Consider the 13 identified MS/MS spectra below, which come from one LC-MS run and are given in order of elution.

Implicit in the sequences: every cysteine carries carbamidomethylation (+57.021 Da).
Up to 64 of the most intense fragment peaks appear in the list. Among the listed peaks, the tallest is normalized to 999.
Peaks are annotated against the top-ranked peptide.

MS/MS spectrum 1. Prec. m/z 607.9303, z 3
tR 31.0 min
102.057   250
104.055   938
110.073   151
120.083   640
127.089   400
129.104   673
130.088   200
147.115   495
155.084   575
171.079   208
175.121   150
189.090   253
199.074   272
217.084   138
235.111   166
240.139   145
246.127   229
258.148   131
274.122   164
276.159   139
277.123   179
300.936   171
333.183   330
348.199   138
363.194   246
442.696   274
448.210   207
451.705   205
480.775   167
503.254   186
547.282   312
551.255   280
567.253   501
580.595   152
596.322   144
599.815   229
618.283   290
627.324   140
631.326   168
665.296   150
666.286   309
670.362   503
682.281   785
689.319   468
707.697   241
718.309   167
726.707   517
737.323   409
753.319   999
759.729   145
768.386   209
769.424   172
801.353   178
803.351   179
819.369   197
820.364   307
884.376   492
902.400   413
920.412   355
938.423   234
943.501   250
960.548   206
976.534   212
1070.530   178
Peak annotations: 147.115 [y1], 276.159 [y2], 363.194 [y3], 567.253 [y5], 682.281 [y6], 753.319 [y7], 665.296 [y12^2], 803.351 [y14^2], 217.084 [b2], 938.423 [b8], 129.104 [y1-H2O], 130.088 [y1-NH3], 258.148 [y2-H2O], 503.254 [y5-CH4SO], 618.283 [y6-CH4SO], 689.319 [y7-CH4SO], 820.364 [y8-CH4SO], 199.074 [b2-H2O], 718.309 [b6-H2O], 819.369 [b7-H2O], 920.412 [b8-H2O], 102.057 [a1], 189.090 [a2], 104.055 [imm(M)], 120.083 [imm(F)]
Top candidate: ESFEKDTTMADGM[+15.9949]SEK
Estimated probability: 0.95
Modified residues: oxidation on M13 | Error: +13.5 ppm | Bond coverage: 9 of 15 | Protein: ABC transporter permease (BTBSAS_50134, A0A1D2LMK8) | Protein's organism: Brochothrix thermosphacta | Order taken from the database: E1-S2, F3-E4, K5-T8, G12-M13

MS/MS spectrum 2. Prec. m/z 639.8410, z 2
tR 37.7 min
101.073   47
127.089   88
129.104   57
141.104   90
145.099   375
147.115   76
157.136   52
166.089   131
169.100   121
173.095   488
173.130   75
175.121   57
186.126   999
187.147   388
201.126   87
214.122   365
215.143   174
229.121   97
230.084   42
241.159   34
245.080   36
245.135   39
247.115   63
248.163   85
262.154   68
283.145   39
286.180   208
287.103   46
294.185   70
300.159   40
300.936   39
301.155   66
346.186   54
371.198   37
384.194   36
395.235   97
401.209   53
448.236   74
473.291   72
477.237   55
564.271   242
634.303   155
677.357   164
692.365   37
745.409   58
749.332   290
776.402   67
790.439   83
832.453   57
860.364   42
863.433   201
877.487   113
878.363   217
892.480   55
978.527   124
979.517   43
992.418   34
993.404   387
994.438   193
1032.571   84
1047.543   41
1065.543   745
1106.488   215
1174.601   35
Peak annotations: 147.115 [y1], 248.163 [y2], 477.237 [y4], 564.271 [y5], 677.357 [y6], 790.439 [y7], 978.527 [y9], 214.122 [b2], 301.155 [b3], 129.104 [y1-H2O], 1047.543 [y10-H2O], 283.145 [b3-H2O], 384.194 [b4-H2O], 186.126 [a2]
Top candidate: NVSTSLISNDTK
Estimated probability: 0.99
Modified residues: none | Error: +16.5 ppm | Bond coverage: 8 of 11 | Protein: ABC transporter permease (BTBSAS_50134, A0A1D2LMK8) | Protein's organism: Brochothrix thermosphacta | Order taken from the database: N1-V2, T4-S5, N9-D10
Probably mixed in: TALDENGEWSR [z=2] - 173.095 [b2], 175.121 [y1], 262.154 [y2], 286.180 [b3], 401.209 [b4], 448.236 [y3], 634.303 [y5], 992.418 [y8]

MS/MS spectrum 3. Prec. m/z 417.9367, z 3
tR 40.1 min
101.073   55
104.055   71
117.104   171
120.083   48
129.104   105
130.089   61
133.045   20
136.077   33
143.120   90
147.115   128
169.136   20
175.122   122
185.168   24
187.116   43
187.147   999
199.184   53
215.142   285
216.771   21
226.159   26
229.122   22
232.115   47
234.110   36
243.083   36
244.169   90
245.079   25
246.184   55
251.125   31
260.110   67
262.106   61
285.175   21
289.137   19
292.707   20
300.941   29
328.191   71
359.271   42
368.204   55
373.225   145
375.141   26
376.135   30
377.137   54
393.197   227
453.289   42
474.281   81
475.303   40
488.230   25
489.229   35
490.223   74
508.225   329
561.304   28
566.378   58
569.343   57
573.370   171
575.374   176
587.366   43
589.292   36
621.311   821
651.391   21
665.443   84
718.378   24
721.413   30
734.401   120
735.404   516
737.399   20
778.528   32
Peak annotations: 175.122 [y1], 373.225 [y3], 187.116 [y3^2], 226.159 [b2], 453.289 [b4], 566.378 [b5], 665.443 [b6], 778.528 [b7], 569.343 [y5-H2O], 285.175 [y5-H2O^2], 101.073 [imm(Q)]
Top candidate: KPQVLVLTPTR
Estimated probability: 0.90
Modified residues: none | Error: +13.7 ppm | Bond coverage: 7 of 10 | Protein: RNA helicase (deaD, A0A1D2KMV1) | Protein's organism: Brochothrix thermosphacta | Order taken from the database: K1-P2, Q3-V4, P9-T10

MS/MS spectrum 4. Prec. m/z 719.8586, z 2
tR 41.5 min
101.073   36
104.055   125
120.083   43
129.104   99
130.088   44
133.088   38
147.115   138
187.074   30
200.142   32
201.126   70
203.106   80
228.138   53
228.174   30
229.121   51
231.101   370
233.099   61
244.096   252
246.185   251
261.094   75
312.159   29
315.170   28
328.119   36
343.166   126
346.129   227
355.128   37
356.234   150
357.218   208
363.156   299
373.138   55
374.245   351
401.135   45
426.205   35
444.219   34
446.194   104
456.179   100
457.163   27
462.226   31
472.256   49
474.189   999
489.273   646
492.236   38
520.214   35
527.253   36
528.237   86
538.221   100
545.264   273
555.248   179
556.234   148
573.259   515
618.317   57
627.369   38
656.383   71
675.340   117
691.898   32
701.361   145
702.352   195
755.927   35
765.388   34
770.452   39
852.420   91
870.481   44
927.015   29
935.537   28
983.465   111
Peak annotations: 147.115 [y1], 246.185 [y2], 935.537 [y8], 261.094 [b2], 130.088 [y1-NH3], 233.099 [a2], 104.055 [imm(M)], 120.083 [imm(F)]
Top candidate: MEENGELDKFVK
Estimated probability: 0.90
Modified residues: none | Error: +15.0 ppm | Bond coverage: 4 of 11 | Order taken from the database: M1-E2, E3-N4, G5-F10

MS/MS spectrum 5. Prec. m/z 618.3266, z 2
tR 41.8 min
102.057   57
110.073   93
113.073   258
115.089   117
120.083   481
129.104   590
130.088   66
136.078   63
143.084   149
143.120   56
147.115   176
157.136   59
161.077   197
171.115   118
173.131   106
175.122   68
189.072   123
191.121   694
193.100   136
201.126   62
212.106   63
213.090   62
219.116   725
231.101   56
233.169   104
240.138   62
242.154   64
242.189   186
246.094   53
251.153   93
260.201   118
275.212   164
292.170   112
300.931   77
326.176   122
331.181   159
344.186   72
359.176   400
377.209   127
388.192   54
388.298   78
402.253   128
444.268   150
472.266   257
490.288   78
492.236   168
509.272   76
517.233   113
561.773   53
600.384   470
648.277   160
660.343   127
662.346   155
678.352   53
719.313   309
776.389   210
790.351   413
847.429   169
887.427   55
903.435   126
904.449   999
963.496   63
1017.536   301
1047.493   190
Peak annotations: 147.115 [y1], 377.209 [y3], 492.236 [y4], 662.346 [y6], 776.389 [y7], 847.429 [y8], 904.449 [y9], 1017.536 [y10], 509.272 [y10^2], 219.116 [b2], 129.104 [y1-H2O], 130.088 [y1-NH3], 887.427 [y9-NH3], 191.121 [a2], 242.154 [internal IGA], 102.057 [imm(E)], 120.083 [imm(F)]
Top candidate: AFIGANGIDTEK
Estimated probability: 0.99
Modified residues: none | Error: +15.6 ppm | Bond coverage: 8 of 11 | Protein: DeoR/GlpR transcriptional regulator (fruR, A0A1D2KVH2) | Protein's organism: Brochothrix thermosphacta | Order taken from the database: A1-F2, G7-I8, T10-E11

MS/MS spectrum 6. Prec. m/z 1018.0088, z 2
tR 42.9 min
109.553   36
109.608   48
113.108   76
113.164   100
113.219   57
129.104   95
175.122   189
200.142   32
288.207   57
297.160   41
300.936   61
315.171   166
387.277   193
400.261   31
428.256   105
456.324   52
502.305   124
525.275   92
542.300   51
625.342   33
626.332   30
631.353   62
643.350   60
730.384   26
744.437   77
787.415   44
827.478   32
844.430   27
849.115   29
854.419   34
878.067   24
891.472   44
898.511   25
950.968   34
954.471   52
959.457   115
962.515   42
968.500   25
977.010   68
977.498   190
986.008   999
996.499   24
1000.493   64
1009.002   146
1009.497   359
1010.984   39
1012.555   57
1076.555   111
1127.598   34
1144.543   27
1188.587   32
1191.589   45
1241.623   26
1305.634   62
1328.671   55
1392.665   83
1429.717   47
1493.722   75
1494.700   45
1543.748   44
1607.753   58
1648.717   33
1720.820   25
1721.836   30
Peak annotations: 175.122 [y1], 288.207 [y2], 387.277 [y3], 502.305 [y4], 631.353 [y5], 744.437 [y6], 891.472 [y7], 962.515 [y8], 1076.555 [y9], 1191.589 [y10], 1305.634 [y11], 1392.665 [y12], 1493.722 [y13], 1607.753 [y14], 200.142 [b2], 315.171 [b3], 428.256 [b4], 542.300 [b5], 643.350 [b6], 730.384 [b7], 844.430 [b8], 959.457 [b9], 1144.543 [b11], 827.478 [y7-CH4SO], 898.511 [y8-CH4SO], 1012.555 [y9-CH4SO], 1241.623 [y11-CH4SO], 1328.671 [y12-CH4SO], 1429.717 [y13-CH4SO], 1543.748 [y14-CH4SO], 297.160 [b3-H2O], 525.275 [b5-NH3], 625.342 [b6-H2O], 400.261 [a4], 986.008 [prec-CH4SO^2], 1009.002 [prec-H2O^2], 1009.497 [prec-NH3^2]
Top candidate: KADLNTSNDNAM[+15.9949]LEDVIR
Estimated probability: 0.99
Modified residues: oxidation on M12 | Error: +16.8 ppm | Bond coverage: 16 of 17 | Order taken from the database: K1-A2

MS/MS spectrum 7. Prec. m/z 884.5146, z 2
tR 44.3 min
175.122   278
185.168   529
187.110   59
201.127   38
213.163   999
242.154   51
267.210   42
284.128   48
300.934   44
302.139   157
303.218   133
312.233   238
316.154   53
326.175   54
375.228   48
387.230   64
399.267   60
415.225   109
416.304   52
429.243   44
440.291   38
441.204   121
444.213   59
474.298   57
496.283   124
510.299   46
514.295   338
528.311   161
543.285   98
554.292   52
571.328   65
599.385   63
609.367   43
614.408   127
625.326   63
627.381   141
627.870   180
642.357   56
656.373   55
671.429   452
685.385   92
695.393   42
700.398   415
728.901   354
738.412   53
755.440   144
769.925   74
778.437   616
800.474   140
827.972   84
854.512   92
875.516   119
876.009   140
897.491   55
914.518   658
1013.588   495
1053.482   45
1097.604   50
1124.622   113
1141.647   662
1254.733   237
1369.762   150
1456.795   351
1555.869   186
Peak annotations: 175.122 [y1], 303.218 [y2], 416.304 [y3], 614.408 [y5], 671.429 [y6], 800.474 [y7], 914.518 [y8], 1013.588 [y9], 1141.647 [y10], 571.328 [y10^2], 1254.733 [y11], 627.870 [y11^2], 1369.762 [y12], 685.385 [y12^2], 1456.795 [y13], 728.901 [y13^2], 1555.869 [y14], 778.437 [y14^2], 827.972 [y15^2], 213.163 [b2], 312.233 [b3], 399.267 [b4], 514.295 [b5], 627.381 [b6], 755.440 [b7], 854.512 [b8], 1097.604 [b10], 897.491 [y8-NH3], 1124.622 [y10-NH3], 769.925 [y14-NH3^2], 496.283 [b5-H2O], 609.367 [b6-H2O], 738.412 [b7-NH3], 185.168 [a2], 599.385 [a6], 875.516 [prec-H2O^2], 876.009 [prec-NH3^2], 187.110 [internal VS], 242.154 [internal IQ], 284.128 [internal EGP], 302.139 [internal VSD], 316.154 [internal SDI], 415.225 [internal VSDI], 440.291 [internal PTLK], 444.213 [internal SDIQ]
Top candidate: LVVSDIQVNEGPTLKR
Estimated probability: 0.99
Modified residues: none | Error: +14.5 ppm | Bond coverage: 14 of 15 | Protein: Large ribosomal subunit protein uL22 (rplV, A0A1D2LCI4) | Protein's organism: Brochothrix thermosphacta | Order taken from the database: P12-T13

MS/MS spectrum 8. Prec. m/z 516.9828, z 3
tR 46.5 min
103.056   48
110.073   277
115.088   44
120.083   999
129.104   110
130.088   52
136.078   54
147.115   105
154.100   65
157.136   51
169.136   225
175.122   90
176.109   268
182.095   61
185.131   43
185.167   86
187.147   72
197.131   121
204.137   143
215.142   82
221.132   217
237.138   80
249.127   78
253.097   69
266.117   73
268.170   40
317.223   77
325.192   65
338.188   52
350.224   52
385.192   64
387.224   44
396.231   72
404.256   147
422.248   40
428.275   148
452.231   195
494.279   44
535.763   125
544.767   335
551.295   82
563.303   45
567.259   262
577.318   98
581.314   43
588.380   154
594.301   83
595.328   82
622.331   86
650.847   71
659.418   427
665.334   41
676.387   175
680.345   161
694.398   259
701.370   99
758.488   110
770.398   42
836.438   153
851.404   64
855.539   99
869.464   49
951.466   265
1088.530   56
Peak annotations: 147.115 [y1], 204.137 [y2], 317.223 [y3], 404.256 [y4], 588.380 [y6], 659.418 [y7], 758.488 [y8], 855.539 [y9], 428.275 [y9^2], 185.131 [b2], 494.279 [b5], 595.328 [b6], 694.398 [b7], 396.231 [b8^2], 129.104 [y1-H2O], 130.088 [y1-NH3], 577.318 [b6-H2O], 676.387 [b7-H2O], 157.136 [a2], 268.170 [internal PVA], 110.073 [imm(H)]
Top candidate: IAAHTTVPVAALSLGK
Estimated probability: 0.99
Modified residues: none | Error: +14.9 ppm | Bond coverage: 11 of 15 | Order taken from the database: I1-A2, A3-T5, A11-L12

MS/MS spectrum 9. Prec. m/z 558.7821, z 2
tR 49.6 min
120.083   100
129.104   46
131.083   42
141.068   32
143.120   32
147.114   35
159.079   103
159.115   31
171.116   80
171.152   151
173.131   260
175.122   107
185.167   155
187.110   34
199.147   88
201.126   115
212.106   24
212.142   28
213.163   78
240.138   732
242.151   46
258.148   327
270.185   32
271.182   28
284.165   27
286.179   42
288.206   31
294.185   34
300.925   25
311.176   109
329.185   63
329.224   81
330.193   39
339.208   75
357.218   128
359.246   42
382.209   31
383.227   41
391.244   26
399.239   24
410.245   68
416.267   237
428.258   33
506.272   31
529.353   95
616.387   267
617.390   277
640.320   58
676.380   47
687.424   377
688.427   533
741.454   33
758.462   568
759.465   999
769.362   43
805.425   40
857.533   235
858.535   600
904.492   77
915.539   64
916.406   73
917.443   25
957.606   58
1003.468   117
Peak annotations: 147.114 [y1], 294.185 [y2], 640.320 [y5], 769.362 [y6], 1003.468 [y8], 201.126 [b2], 129.104 [y1-H2O], 173.131 [a2], 120.083 [imm(F)]
Top candidate: ISFESCVFK
Estimated probability: 0.90
Modified residues: only the fixed ones | Error: +15.7 ppm | Bond coverage: 6 of 8 | Protein: Cell division protein FtsA (ftsA, A0A1D2LTL3) | Protein's organism: Brochothrix thermosphacta | Order taken from the database: S5-V7
Probably mixed in: ASVVAASLGALR [z=2] - 159.079 [b2], 175.122 [y1], 258.148 [b3], 288.206 [y2], 357.218 [b4], 359.246 [y3], 416.267 [y4], 428.258 [b5], 529.353 [y5], 616.387 [y6], 687.424 [y7], 758.462 [y8], 857.533 [y9]

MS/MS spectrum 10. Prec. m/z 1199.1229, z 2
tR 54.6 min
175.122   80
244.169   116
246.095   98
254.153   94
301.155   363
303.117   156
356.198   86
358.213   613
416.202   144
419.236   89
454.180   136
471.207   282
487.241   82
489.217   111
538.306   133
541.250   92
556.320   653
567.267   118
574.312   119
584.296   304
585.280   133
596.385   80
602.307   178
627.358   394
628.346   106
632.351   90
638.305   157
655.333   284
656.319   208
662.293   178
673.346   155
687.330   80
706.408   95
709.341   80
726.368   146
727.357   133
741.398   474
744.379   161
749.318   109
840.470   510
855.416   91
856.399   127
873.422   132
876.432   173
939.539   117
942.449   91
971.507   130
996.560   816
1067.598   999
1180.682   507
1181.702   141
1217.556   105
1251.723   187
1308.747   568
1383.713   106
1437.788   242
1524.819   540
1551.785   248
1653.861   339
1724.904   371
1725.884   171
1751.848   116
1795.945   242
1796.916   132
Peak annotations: 358.213 [y3], 556.320 [y5], 627.358 [y6], 741.398 [y7], 840.470 [y8], 939.539 [y9], 996.560 [y10], 1067.598 [y11], 1180.682 [y12], 1251.723 [y13], 1308.747 [y14], 1437.788 [y15], 1524.819 [y16], 1653.861 [y17], 1724.904 [y18], 1795.945 [y19], 301.155 [b3], 489.217 [b5], 602.307 [b6], 673.346 [b7], 744.379 [b8], 873.422 [b9], 1217.556 [b13], 538.306 [y5-H2O], 471.207 [b5-H2O], 584.296 [b6-H2O], 585.280 [b6-NH3], 655.333 [b7-H2O], 656.319 [b7-NH3], 726.368 [b8-H2O], 727.357 [b8-NH3], 855.416 [b9-H2O], 856.399 [b9-NH3], 942.449 [b10-H2O], 574.312 [a6], 246.095 [internal NM], 303.117 [internal NMG], 416.202 [internal NMGL]
Top candidate: SVNMGLAAESEGAIAGVVNAPTPNK
Estimated probability: 0.99
Modified residues: none | Error: +12.8 ppm | Bond coverage: 18 of 24 | Protein: Hydrolase (BTBSAS_300013, A0A1D2KFI1) | Protein's organism: Brochothrix thermosphacta | Order taken from the database: S1-N3, M4-G5, P21-T22, P23-K25

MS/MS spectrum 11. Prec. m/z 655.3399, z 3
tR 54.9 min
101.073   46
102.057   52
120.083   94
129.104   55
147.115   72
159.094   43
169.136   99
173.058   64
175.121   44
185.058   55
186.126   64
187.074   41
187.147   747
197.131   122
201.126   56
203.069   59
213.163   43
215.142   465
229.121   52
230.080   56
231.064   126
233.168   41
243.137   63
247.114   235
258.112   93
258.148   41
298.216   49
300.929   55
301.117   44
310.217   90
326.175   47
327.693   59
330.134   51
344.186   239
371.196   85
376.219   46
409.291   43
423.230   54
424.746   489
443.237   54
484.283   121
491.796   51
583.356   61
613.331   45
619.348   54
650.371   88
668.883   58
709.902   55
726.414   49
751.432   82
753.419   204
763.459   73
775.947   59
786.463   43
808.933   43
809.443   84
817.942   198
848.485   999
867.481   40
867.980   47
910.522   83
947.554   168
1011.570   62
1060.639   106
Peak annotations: 147.115 [y1], 423.230 [y3], 709.902 [y12^2], 753.419 [y13^2], 817.942 [y14^2], 867.481 [y15^2], 231.064 [b2], 330.134 [b3], 129.104 [y1-H2O], 258.148 [y2-H2O], 808.933 [y14-H2O^2], 203.069 [a2], 102.057 [imm(E)], 120.083 [imm(F)], 159.094 [imm(W)], 867.980 [y15^2 iso1]
Top candidate: DDVESSWSGVRPLIFEK
Estimated probability: 0.90
Modified residues: none | Error: +14.8 ppm | Bond coverage: 6 of 16 | Order taken from the database: S6-I14, F15-E16

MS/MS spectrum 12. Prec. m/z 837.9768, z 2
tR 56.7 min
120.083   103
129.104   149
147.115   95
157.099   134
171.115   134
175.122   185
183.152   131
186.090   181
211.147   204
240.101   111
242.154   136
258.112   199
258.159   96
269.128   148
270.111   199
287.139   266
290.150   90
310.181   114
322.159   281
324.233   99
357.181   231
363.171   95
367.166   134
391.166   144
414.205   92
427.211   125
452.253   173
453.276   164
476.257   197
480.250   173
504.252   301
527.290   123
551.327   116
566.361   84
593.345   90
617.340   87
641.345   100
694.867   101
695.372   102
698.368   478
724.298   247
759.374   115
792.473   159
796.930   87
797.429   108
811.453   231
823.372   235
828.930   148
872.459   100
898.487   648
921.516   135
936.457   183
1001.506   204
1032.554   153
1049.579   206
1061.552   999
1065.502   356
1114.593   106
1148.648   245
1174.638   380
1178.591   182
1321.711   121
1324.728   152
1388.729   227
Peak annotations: 147.115 [y1], 310.181 [y2], 551.327 [y4], 792.473 [y7], 921.516 [y8], 1049.579 [y9], 1148.648 [y10], 157.099 [b2], 414.205 [b4], 527.290 [b5], 452.253 [y8-H2O^2], 1032.554 [y9-NH3], 129.104 [a2]
Top candidate: GVEQLVQEGAIQLYK
Estimated probability: 0.90
Modified residues: none | Error: +24.0 ppm | Bond coverage: 9 of 14 | Protein: Peptide chain release factor 3 (prfC, A0A1D2K1X5) | Protein's organism: Brochothrix thermosphacta | Order taken from the database: G1-V2, E3-Q4, G9-I11, Q12-L13

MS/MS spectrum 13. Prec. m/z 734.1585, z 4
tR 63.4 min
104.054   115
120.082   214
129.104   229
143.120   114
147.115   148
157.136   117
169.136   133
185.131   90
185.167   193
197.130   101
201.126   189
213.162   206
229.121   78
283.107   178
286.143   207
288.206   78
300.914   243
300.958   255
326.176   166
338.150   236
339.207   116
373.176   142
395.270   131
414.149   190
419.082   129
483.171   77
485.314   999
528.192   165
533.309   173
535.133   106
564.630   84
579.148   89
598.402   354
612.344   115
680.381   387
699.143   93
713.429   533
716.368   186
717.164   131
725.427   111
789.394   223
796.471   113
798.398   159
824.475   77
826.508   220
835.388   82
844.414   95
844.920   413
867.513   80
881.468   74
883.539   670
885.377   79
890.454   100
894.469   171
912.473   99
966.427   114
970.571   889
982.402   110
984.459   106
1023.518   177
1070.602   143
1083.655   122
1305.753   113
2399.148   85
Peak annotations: 147.115 [y1], 485.314 [y5], 598.402 [y6], 713.429 [y7], 826.508 [y8], 883.539 [y9], 970.571 [y10], 1083.655 [y11], 885.377 [b9], 984.459 [b10], 798.398 [b16^2], 890.454 [b18^2], 129.104 [y1-H2O], 283.107 [b4-H2O], 414.149 [b5-H2O], 528.192 [b6-H2O], 789.394 [b16-H2O^2], 881.468 [b18-H2O^2], 157.136 [internal LA-CO], 169.136 [internal PV-CO], 185.131 [internal LA], 185.167 [internal LV-CO], 197.130 [internal PV], 201.126 [internal IS], 213.162 [internal LV], 229.121 [internal VE], 286.143 [internal GLD], 326.176 [internal PVE], 339.207 [internal IPAG], 373.176 [internal SGLD], 104.054 [imm(M)]
Top candidate: EGGGMNPELVGKPVETLAAISGLDIPAGIK
Estimated probability: 0.90
Modified residues: none | Error: +16.0 ppm | Bond coverage: 12 of 29 | Protein: Acetaldehyde dehydrogenase (BTBSAS_20015, A0A1D2LUF8) | Protein's organism: Brochothrix thermosphacta | Order taken from the database: E1-L9, G11-T16, L17-A18, P26-I29

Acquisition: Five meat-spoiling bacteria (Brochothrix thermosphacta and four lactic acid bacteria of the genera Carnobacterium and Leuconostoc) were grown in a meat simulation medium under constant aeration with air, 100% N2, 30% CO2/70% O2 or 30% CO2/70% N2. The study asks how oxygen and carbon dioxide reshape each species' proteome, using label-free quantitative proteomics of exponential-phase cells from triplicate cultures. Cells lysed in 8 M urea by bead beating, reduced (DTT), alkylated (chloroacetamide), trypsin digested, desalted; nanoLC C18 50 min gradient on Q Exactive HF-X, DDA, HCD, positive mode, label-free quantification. Conditions of this sample: material: bacterial cells; medium: meat simulation medium; time: exponential growth phase. The proteins underwent trypsin digestion. Run on Q Exactive HF-X, fragmented with HCD.